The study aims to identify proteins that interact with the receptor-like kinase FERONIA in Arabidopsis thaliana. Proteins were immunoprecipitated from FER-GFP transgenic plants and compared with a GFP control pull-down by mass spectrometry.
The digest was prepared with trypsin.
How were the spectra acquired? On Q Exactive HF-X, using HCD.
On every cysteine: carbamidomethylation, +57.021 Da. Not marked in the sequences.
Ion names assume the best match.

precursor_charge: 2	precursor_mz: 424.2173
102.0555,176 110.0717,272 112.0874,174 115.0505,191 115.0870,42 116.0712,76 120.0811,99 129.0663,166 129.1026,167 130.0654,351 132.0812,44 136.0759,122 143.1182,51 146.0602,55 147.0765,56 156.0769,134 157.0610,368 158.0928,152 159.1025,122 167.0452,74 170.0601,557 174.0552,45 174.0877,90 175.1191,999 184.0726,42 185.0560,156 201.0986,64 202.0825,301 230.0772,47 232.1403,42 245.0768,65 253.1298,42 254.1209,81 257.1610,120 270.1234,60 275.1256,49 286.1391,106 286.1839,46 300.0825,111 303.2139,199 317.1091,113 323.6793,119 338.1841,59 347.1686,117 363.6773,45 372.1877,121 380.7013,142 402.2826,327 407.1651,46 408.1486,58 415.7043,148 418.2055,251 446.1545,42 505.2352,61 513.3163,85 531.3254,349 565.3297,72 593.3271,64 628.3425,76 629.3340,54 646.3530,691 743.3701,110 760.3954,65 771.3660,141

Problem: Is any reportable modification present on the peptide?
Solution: None to report.

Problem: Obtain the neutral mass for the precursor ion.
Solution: The value is 846.420 Da, the product of (m/z − 1.00728) and 2.

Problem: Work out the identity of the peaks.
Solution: {"y1 +R": 175.1191, "y2 +K": 303.2139, "y3 +V": 402.2826, "y4 +E": 531.3254, "y5 +D": 646.3530, "y5++": 323.6793, "y6 +N": 760.3954, "y6++": 380.7013, "b2 +SN": 202.0825, "b3 +D": 317.1091, "b4 +E": 446.1545, "y1-NH3": 158.0928, "y2-NH3": 286.1839, "y4-H2O": 513.3163, "y4-H2O++": 257.1610, "y5-H2O": 628.3425, "y6-NH3": 743.3701, "y6-NH3++": 372.1877, "b2-H2O": 184.0726, "b2-NH3": 185.0560, "b3-NH3": 300.0825, "a2": 174.0877, "precursor-NH3++": 415.7043, "internal ND": 230.0772, "internal DE": 245.0768, "E immonium": 102.0555, "R-NH3 immonium": 112.0874}

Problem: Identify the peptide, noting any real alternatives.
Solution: SNDEVKR (99%)

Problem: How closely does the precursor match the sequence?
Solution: theoretical_mz=424.2170; error=+0.6 ppm.

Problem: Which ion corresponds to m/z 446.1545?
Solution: That peak, m/z 446.1545, is b4: the first 4 residues (SNDE), charge 1+.